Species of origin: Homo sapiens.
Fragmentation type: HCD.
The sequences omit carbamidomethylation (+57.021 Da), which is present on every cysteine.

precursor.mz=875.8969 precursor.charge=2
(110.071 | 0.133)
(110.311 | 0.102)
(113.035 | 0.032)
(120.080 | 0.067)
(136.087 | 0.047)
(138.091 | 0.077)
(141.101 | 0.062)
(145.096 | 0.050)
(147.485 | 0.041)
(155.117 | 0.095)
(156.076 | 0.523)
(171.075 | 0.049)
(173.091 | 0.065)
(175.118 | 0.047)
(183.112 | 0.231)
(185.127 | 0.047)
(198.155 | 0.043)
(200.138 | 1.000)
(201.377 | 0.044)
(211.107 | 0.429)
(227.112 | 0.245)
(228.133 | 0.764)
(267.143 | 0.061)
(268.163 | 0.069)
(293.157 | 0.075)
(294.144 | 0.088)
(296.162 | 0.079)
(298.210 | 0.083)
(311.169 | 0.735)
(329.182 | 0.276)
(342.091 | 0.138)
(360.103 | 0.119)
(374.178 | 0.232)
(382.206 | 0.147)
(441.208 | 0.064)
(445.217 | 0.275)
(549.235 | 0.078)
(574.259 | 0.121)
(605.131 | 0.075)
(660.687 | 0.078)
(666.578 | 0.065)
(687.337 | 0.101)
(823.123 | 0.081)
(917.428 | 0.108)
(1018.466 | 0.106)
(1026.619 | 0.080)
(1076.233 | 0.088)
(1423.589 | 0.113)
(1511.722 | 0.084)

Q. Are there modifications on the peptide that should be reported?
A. Nope.

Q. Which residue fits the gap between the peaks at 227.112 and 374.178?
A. The gap amounts to 147.066; the matching residue is phenylalanine (F) at residue mass 147.068.

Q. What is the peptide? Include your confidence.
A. NLTASDMTTELEAFAH
Certainty: almost certain, 99%
Lower-ranked matches: none in contention

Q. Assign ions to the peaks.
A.
* 110.071 = H immonium
* 120.080 = F immonium
* 145.096 = TA-CO internal
* 156.076 = y1
* 173.091 = TA internal
* 200.138 = a2
* 211.107 = b2-NH3
* 227.112 = y2
* 228.133 = b2
* 311.169 = b3-H2O
* 329.182 = b3
* 374.178 = y3
* 382.206 = b4-H2O
* 445.217 = y4
* 574.259 = y5
* 687.337 = y6
* 917.428 = y8
* 1018.466 = y9